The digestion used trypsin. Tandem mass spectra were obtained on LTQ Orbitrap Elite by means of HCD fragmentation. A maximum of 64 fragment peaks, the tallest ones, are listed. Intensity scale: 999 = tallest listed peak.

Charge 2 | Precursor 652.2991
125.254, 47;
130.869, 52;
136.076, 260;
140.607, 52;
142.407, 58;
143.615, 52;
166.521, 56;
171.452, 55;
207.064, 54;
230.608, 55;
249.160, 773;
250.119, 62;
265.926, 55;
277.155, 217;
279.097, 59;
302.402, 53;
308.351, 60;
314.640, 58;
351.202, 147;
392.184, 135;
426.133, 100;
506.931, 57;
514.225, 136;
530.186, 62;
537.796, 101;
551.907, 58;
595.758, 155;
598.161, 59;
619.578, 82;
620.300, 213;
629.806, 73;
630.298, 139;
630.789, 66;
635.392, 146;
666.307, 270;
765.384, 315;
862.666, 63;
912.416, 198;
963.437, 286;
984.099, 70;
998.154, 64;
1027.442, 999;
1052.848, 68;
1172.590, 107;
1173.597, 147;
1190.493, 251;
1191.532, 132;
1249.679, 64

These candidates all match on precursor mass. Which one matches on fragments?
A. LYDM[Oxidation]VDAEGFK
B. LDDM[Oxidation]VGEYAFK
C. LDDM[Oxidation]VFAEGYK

A. Ion matches (b and y): 10 for A, 2 for B and 2 for C.

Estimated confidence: very high
Fragment ions: 136.076 = imm. Y; 249.160 = a2; 277.155 = b2; 279.097 = int. YD; 351.202 = y3; 392.184 = b3; 426.133 = int. YDM[Oxidation]; 514.225 = y9++; 595.758 = y10++; 620.300 = parent-CH4SO++; 666.307 = y6; 765.384 = y7; 912.416 = y8; 963.437 = y9-CH4SO; 1027.442 = y9; 1190.493 = y10